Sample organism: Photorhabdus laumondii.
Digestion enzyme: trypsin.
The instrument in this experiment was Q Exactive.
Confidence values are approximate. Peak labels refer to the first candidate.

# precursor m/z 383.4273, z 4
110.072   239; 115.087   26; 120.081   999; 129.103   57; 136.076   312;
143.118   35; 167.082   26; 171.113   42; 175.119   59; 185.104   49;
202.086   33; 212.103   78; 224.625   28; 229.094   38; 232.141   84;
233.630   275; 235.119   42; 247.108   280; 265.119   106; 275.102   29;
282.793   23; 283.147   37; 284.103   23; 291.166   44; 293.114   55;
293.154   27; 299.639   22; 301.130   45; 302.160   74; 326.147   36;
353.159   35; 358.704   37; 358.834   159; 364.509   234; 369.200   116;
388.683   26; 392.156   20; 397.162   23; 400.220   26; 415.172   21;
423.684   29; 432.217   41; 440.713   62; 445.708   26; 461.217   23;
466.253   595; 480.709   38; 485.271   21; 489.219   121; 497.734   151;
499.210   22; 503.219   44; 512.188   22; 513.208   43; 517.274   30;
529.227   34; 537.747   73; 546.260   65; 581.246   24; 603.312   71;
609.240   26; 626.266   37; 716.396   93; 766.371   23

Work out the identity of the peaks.
175.119,y1 +R
232.141,y2 +G
369.200,y3 +H
185.104,y3++
466.253,y4 +P
233.630,y4++
603.312,y5 +H
302.160,y5++
766.371,y6 +Y
440.713,y7++ +N
497.734,y8++ +N
546.260,y9++ +P
364.509,y9+++
293.114,b2 +EY
489.219,y8-NH3++
537.747,y9-NH3++
275.102,b2-H2O
265.119,a2
212.103,internal PN
229.094,internal NN
235.119,internal HP
301.130,internal YH
326.147,internal PNN
392.156,internal NNY
415.172,internal NYH
626.266,internal PNNYH
110.072,Imm-H
120.081,Imm-F
136.076,Imm-Y

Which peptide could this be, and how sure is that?
EYFPNNYHPHGR, confident, 99%

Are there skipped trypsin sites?
No, none.

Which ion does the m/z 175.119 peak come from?
Identity of m/z 175.119: y1 - the last residue (R), charge 1+.

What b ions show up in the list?
b2.